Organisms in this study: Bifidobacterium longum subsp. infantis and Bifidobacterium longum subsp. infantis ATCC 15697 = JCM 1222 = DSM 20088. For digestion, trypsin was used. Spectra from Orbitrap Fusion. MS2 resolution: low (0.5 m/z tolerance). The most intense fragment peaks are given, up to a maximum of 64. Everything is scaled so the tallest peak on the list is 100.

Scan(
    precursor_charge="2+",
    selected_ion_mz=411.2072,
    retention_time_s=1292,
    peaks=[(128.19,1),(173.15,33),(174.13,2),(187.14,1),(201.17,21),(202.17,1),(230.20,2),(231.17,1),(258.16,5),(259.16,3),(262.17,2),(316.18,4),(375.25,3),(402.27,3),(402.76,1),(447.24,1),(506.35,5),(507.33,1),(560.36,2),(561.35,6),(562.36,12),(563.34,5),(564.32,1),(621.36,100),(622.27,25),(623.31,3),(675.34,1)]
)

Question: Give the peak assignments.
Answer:
262.17,y2+ +DK
375.25,y3+ +I
506.35,y4+ +M
621.36,y5+ +D
201.17,b2+ +SL
316.18,b3+ +D
447.24,b4+ +M
560.36,b5+ +I
675.34,b6+ +D
173.15,a2+
402.27,p-H2O++
507.33,y4+ M+1
622.27,y5+ M+1

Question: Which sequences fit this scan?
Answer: SLDMIDK
Match confidence: high

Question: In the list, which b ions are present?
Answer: b2, b3, b4, b5 and b6.